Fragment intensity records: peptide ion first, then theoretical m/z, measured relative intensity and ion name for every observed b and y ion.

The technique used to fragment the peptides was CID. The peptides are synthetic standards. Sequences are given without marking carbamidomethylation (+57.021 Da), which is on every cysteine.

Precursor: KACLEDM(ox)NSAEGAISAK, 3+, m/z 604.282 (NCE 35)
<peaks>
mz=200.139 | i=2 | assignment=b_2
mz=218.150 | i=3 | assignment=y_2
mz=237.131 | i=1 | assignment=b_4^2
mz=245.155 | i=1 | assignment=y_5^2
mz=305.182 | i=19 | assignment=y_3
mz=338.187 | i=3 | assignment=y_7^2
mz=359.165 | i=2 | assignment=b_6^2
mz=360.170 | i=5 | assignment=b_3
mz=373.706 | i=8 | assignment=y_8^2
mz=417.222 | i=5 | assignment=y_9^2
mz=418.266 | i=14 | assignment=y_4
mz=432.683 | i=5 | assignment=b_7^2
mz=473.254 | i=10 | assignment=b_4
mz=474.243 | i=9 | assignment=y_10^2
mz=489.303 | i=22 | assignment=y_5
mz=489.705 | i=22 | assignment=b_8^2
mz=533.221 | i=100 | assignment=b_9^2
mz=546.325 | i=83 | assignment=y_6
mz=568.739 | i=47 | assignment=b_10^2
mz=602.297 | i=1 | assignment=b_5
mz=605.274 | i=1 | assignment=y_12^2
mz=633.260 | i=47 | assignment=b_11^2
mz=661.771 | i=8 | assignment=b_12^2
mz=669.796 | i=8 | assignment=y_13^2
mz=675.367 | i=75 | assignment=y_7
mz=697.290 | i=20 | assignment=b_13^2
mz=717.324 | i=5 | assignment=b_6
mz=726.338 | i=4 | assignment=y_14^2
mz=746.404 | i=63 | assignment=y_8
mz=753.832 | i=19 | assignment=b_14^2
mz=797.348 | i=7 | assignment=b_15^2
mz=806.353 | i=7 | assignment=y_15^2
mz=832.866 | i=3 | assignment=b_16^2
mz=833.436 | i=14 | assignment=y_9
mz=841.872 | i=1 | assignment=y_16^2
mz=864.359 | i=5 | assignment=b_7
mz=947.479 | i=6 | assignment=y_10
mz=978.402 | i=6 | assignment=b_8
mz=1065.434 | i=3 | assignment=b_9
mz=1094.515 | i=1 | assignment=y_11
mz=1136.471 | i=2 | assignment=b_10
mz=1209.542 | i=1 | assignment=y_12
mz=1265.514 | i=1 | assignment=b_11
</peaks>

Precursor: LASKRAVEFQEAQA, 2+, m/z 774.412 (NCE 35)
<peaks>
mz=218.114 | i=1 | assignment=y_2
mz=272.160 | i=1 | assignment=b_3
mz=289.151 | i=1 | assignment=y_3
mz=400.255 | i=2 | assignment=b_4
mz=418.193 | i=2 | assignment=y_4
mz=428.256 | i=1 | assignment=b_8^2
mz=501.790 | i=1 | assignment=b_9^2
mz=546.252 | i=4 | assignment=y_5
mz=556.357 | i=7 | assignment=b_5
mz=565.819 | i=4 | assignment=b_10^2
mz=627.394 | i=5 | assignment=b_6
mz=630.341 | i=20 | assignment=b_11^2
mz=638.836 | i=3 | assignment=y_11^2
mz=665.859 | i=35 | assignment=b_12^2
mz=682.352 | i=9 | assignment=y_12^2
mz=693.320 | i=8 | assignment=y_6
mz=717.870 | i=4 | assignment=y_13^2
mz=726.462 | i=26 | assignment=b_7
mz=729.889 | i=100 | assignment=b_13^2
mz=822.363 | i=3 | assignment=y_7
mz=855.505 | i=23 | assignment=b_8
mz=921.431 | i=1 | assignment=y_8
mz=992.468 | i=1 | assignment=y_9
mz=1002.573 | i=15 | assignment=b_9
mz=1130.632 | i=17 | assignment=b_10
mz=1148.569 | i=4 | assignment=y_10
mz=1259.674 | i=9 | assignment=b_11
mz=1276.664 | i=1 | assignment=y_11
mz=1330.711 | i=15 | assignment=b_12
mz=1363.696 | i=1 | assignment=y_12
</peaks>

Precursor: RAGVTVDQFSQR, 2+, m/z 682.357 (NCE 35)
<peaks>
mz=228.146 | i=1 | assignment=b_2
mz=285.167 | i=1 | assignment=b_3
mz=303.178 | i=1 | assignment=y_2
mz=350.193 | i=1 | assignment=b_7^2
mz=384.235 | i=2 | assignment=b_4
mz=390.210 | i=1 | assignment=y_3
mz=414.222 | i=1 | assignment=b_8^2
mz=440.220 | i=1 | assignment=y_7^2
mz=485.283 | i=2 | assignment=b_5
mz=487.756 | i=1 | assignment=b_9^2
mz=531.272 | i=1 | assignment=b_10^2
mz=537.278 | i=4 | assignment=y_4
mz=540.278 | i=2 | assignment=y_9^2
mz=584.352 | i=7 | assignment=b_6
mz=595.302 | i=1 | assignment=b_11^2
mz=604.307 | i=1 | assignment=y_11^2
mz=665.337 | i=100 | assignment=y_5
mz=699.378 | i=100 | assignment=b_7
mz=780.363 | i=5 | assignment=y_6
mz=827.437 | i=10 | assignment=b_8
mz=879.432 | i=2 | assignment=y_7
mz=974.505 | i=8 | assignment=b_9
mz=980.480 | i=3 | assignment=y_8
mz=1061.537 | i=6 | assignment=b_10
mz=1079.548 | i=1 | assignment=y_9
mz=1136.569 | i=6 | assignment=y_10
mz=1189.596 | i=9 | assignment=b_11
mz=1207.607 | i=11 | assignment=y_11
</peaks>

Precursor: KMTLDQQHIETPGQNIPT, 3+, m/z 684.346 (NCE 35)
<peaks>
mz=217.118 | i=8 | assignment=y_2
mz=260.143 | i=1 | assignment=b_2
mz=295.154 | i=1 | assignment=b_5^2
mz=330.202 | i=1 | assignment=y_3
mz=359.184 | i=1 | assignment=b_6^2
mz=361.190 | i=1 | assignment=b_3
mz=423.213 | i=1 | assignment=b_7^2
mz=444.245 | i=1 | assignment=y_4
mz=474.274 | i=1 | assignment=b_4
mz=548.284 | i=1 | assignment=b_9^2
mz=572.304 | i=1 | assignment=y_5
mz=589.301 | i=1 | assignment=b_5
mz=603.809 | i=1 | assignment=y_11^2
mz=612.806 | i=3 | assignment=b_10^2
mz=629.325 | i=1 | assignment=y_6
mz=663.330 | i=2 | assignment=b_11^2
mz=711.856 | i=1 | assignment=b_12^2
mz=717.360 | i=1 | assignment=b_6
mz=726.378 | i=1 | assignment=y_7
mz=740.367 | i=1 | assignment=b_13^2
mz=804.396 | i=1 | assignment=b_14^2
mz=827.426 | i=1 | assignment=y_8
mz=845.419 | i=1 | assignment=b_7
mz=861.417 | i=4 | assignment=b_15^2
mz=917.959 | i=100 | assignment=b_16^2
mz=956.468 | i=1 | assignment=y_9
mz=966.486 | i=1 | assignment=b_17^2
mz=982.477 | i=1 | assignment=b_8
mz=1069.552 | i=1 | assignment=y_10
mz=1095.562 | i=1 | assignment=b_9
mz=1206.611 | i=1 | assignment=y_11
mz=1224.604 | i=1 | assignment=b_10
mz=1325.652 | i=1 | assignment=b_11
mz=1422.705 | i=1 | assignment=b_12
</peaks>

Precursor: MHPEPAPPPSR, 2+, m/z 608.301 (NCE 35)
<peaks>
mz=175.119 | i=1 | assignment=y_1
mz=262.151 | i=1 | assignment=y_2
mz=269.107 | i=48 | assignment=b_2
mz=277.158 | i=3 | assignment=y_5^2
mz=312.677 | i=1 | assignment=y_6^2
mz=332.150 | i=1 | assignment=b_6^2
mz=359.204 | i=1 | assignment=y_3
mz=361.203 | i=7 | assignment=y_7^2
mz=366.159 | i=1 | assignment=b_3
mz=380.676 | i=1 | assignment=b_7^2
mz=425.725 | i=1 | assignment=y_8^2
mz=429.202 | i=1 | assignment=b_8^2
mz=456.257 | i=1 | assignment=y_4
mz=474.251 | i=18 | assignment=y_9^2
mz=477.729 | i=1 | assignment=b_9^2
mz=495.202 | i=11 | assignment=b_4
mz=521.245 | i=1 | assignment=b_10^2
mz=542.780 | i=4 | assignment=y_10^2
mz=553.309 | i=6 | assignment=y_5
mz=592.255 | i=4 | assignment=b_5
mz=624.346 | i=1 | assignment=y_6
mz=663.292 | i=3 | assignment=b_6
mz=721.399 | i=25 | assignment=y_7
mz=760.345 | i=1 | assignment=b_7
mz=850.442 | i=2 | assignment=y_8
mz=857.397 | i=1 | assignment=b_8
mz=947.495 | i=100 | assignment=y_9
mz=954.450 | i=1 | assignment=b_9
mz=1041.482 | i=1 | assignment=b_10
mz=1084.553 | i=1 | assignment=y_10
</peaks>

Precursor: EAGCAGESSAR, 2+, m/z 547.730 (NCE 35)
<peaks>
mz=175.119 | i=8 | assignment=y_1
mz=201.087 | i=2 | assignment=b_2
mz=246.156 | i=6 | assignment=y_2
mz=333.188 | i=24 | assignment=y_3
mz=339.164 | i=2 | assignment=y_7^2
mz=418.139 | i=4 | assignment=b_4
mz=419.180 | i=11 | assignment=y_8^2
mz=420.220 | i=54 | assignment=y_4
mz=447.690 | i=22 | assignment=y_9^2
mz=483.209 | i=4 | assignment=y_10^2
mz=489.176 | i=19 | assignment=b_5
mz=549.263 | i=1 | assignment=y_5
mz=606.284 | i=100 | assignment=y_6
mz=675.240 | i=4 | assignment=b_7
mz=677.321 | i=43 | assignment=y_7
mz=849.304 | i=2 | assignment=b_9
mz=894.373 | i=12 | assignment=y_9
mz=920.341 | i=1 | assignment=b_10
</peaks>

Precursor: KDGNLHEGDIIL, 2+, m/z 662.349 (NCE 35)
<peaks>
mz=244.129 | i=1 | assignment=b_2
mz=245.186 | i=2 | assignment=y_2
mz=301.151 | i=1 | assignment=b_3
mz=333.172 | i=1 | assignment=b_6^2
mz=358.270 | i=1 | assignment=y_3
mz=415.194 | i=1 | assignment=b_4
mz=426.204 | i=1 | assignment=b_8^2
mz=455.256 | i=1 | assignment=y_8^2
mz=473.297 | i=1 | assignment=y_4
mz=483.717 | i=15 | assignment=b_9^2
mz=512.277 | i=1 | assignment=y_9^2
mz=528.278 | i=3 | assignment=b_5
mz=530.318 | i=1 | assignment=y_5
mz=540.259 | i=35 | assignment=b_10^2
mz=540.788 | i=14 | assignment=y_10^2
mz=596.801 | i=100 | assignment=b_11^2
mz=659.361 | i=1 | assignment=y_6
mz=665.337 | i=1 | assignment=b_6
mz=794.379 | i=4 | assignment=b_7
mz=796.420 | i=4 | assignment=y_7
mz=851.401 | i=1 | assignment=b_8
mz=909.504 | i=1 | assignment=y_8
mz=966.428 | i=5 | assignment=b_9
mz=1023.547 | i=1 | assignment=y_9
mz=1079.512 | i=12 | assignment=b_10
mz=1080.568 | i=7 | assignment=y_10
mz=1192.596 | i=1 | assignment=b_11
mz=1195.595 | i=3 | assignment=y_11
</peaks>

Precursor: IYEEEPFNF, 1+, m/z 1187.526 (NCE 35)
<peaks>
mz=406.197 | i=1 | assignment=b_3
mz=427.198 | i=1 | assignment=y_3
mz=524.250 | i=100 | assignment=y_4
mz=535.240 | i=2 | assignment=b_4
mz=653.293 | i=7 | assignment=y_5
mz=664.282 | i=12 | assignment=b_5
mz=761.335 | i=4 | assignment=b_6
mz=782.336 | i=5 | assignment=y_6
mz=908.404 | i=15 | assignment=b_7
mz=911.378 | i=5 | assignment=y_7
mz=1022.447 | i=45 | assignment=b_8
mz=1074.442 | i=1 | assignment=y_8
</peaks>